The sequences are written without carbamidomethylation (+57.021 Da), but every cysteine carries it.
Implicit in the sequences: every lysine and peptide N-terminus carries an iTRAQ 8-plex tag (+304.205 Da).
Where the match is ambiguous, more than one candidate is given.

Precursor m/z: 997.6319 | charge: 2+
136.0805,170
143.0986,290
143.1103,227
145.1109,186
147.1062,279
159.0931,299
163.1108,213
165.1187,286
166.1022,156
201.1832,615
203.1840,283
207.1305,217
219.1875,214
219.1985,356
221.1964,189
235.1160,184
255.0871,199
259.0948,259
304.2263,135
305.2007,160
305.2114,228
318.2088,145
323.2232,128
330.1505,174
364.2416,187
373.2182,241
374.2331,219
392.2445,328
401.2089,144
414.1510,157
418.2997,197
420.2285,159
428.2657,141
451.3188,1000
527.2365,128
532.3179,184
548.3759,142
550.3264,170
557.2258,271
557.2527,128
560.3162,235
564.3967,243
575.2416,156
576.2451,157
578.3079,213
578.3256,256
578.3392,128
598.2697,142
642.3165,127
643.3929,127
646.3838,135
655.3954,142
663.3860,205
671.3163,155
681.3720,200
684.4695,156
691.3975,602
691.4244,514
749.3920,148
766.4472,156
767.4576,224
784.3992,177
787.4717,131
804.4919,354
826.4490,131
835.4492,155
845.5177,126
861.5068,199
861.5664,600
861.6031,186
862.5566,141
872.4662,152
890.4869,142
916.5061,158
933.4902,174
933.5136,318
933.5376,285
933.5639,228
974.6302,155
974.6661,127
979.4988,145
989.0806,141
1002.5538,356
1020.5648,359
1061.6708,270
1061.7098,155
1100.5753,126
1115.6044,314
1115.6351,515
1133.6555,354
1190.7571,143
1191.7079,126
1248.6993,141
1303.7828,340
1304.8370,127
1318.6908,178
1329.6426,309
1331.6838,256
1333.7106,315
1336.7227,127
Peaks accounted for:
451.3188 → y1 +K
564.3967 → y2 +L
861.5664 → y5 +PSI
974.6661 → y6 +L
1061.6708 → y7 +S
392.2445 → b1 +S
578.3256 → b2 +W
691.3975 → b3 +I
804.4919 → b4 +I
933.5376 → b5 +E
1020.5648 → b6 +S
1133.6555 → b7 +L
643.3929 → y9-H2O^2
560.3162 → b2-H2O
1002.5538 → b6-H2O
1115.6351 → b7-H2O
550.3264 → a2
989.0806 → prec-NH3^2
159.0931 → immonium W
305.2114 → cleaved tag
Best hit: SWIIESLPSILK
Conf.: 99%
Molecular formula: C80[13C]14H156N20[15N]2O24; Calculated mass: 1993.2073 Da; Precursor error: +21.0 ppm; Cleavages seen: 9 of 11; Observed mass: 1993.249 Da; Order taken from the database: P8-I10

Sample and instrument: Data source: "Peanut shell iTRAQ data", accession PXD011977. The sample derives from Arachis hypogaea. Conditions of this sample: run type: fraction series; material: shell; extract: high-pH reversed-phase peptide fraction; itraq channels: mixed treatment conditions. Protein digestion was performed with trypsin. The instrument used was TripleTOF 5600.